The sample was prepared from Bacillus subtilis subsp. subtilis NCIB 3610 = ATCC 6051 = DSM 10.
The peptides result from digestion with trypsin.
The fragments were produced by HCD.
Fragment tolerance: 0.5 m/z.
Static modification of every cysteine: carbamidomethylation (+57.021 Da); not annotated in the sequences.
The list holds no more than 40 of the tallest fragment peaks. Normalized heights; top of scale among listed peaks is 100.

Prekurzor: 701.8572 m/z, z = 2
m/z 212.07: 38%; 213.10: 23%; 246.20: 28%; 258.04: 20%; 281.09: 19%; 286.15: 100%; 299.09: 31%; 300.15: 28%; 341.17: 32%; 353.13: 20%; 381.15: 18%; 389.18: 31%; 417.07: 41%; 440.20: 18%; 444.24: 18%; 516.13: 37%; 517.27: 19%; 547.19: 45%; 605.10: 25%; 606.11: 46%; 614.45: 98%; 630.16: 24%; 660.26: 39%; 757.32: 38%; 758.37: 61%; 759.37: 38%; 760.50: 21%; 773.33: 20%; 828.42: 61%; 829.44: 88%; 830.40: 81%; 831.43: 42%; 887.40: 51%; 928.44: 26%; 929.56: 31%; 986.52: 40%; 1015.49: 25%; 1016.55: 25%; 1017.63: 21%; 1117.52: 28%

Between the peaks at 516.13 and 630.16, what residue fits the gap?
The spacing comes out at 114.03. That corresponds to asparagine (N), residue mass 114.04.

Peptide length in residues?
It has 13 residues.

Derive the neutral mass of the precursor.
1401.700 Da, the result of (m/z minus 1.00728) times 2.

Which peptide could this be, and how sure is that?
PGMMVNLLGDEVK
Est. probability: 0.99

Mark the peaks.
246.20 y2+, 258.04 a3+, 286.15 b3+, 417.07 b4+, 444.24 y8++, 516.13 b5+, 547.19 y5+, 630.16 b6+, 660.26 y6+, 773.33 y7+, 887.40 y8+, 986.52 y9+, 1117.52 y10+

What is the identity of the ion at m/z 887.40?
Peak m/z 887.40 -> y8+: the last 8 residues (NLLGDEVK), charge 1+.